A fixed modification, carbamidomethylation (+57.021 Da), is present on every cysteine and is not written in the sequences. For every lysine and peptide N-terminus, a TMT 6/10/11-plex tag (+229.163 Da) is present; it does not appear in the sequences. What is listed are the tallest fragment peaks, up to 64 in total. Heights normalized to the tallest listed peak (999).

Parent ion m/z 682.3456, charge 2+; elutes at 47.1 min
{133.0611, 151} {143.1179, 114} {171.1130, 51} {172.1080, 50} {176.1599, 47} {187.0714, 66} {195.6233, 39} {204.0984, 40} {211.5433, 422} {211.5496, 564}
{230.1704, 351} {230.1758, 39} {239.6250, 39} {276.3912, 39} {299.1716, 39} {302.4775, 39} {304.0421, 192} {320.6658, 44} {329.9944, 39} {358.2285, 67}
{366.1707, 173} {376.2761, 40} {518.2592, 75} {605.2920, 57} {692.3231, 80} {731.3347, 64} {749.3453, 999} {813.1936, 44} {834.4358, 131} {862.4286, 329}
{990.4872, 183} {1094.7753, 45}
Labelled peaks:
133.0611 y1 +N
204.0984 y2 +A
358.2285 b1 +Q
518.2592 b2 +C
605.2920 b3 +S
692.3231 b4 +S
749.3453 b5 +G
862.4286 b6 +L
990.4872 b7 +Q
187.0714 y2-NH3
731.3347 b5-H2O
834.4358 a6
143.1179 int(GL-CO)
171.1130 int(GL)
299.1716 int(GLQ)
230.1704 cleaved tag
Proposed peptides:
#1 QCSSGLQAVAN	0.99
Elemental formula: C52[13C]4H95N16[15N]O20S; Theoretical neutral mass: 1362.6765 Da; Error: +0.1 ppm; Share of listed intensity explained: 60%; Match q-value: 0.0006; Stretches of unproven order: A8-V9

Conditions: Species of origin: Mus musculus. Sample conditions: material: liver. The protein sample was treated with trypsin for digestion. Measured on Q Exactive HF.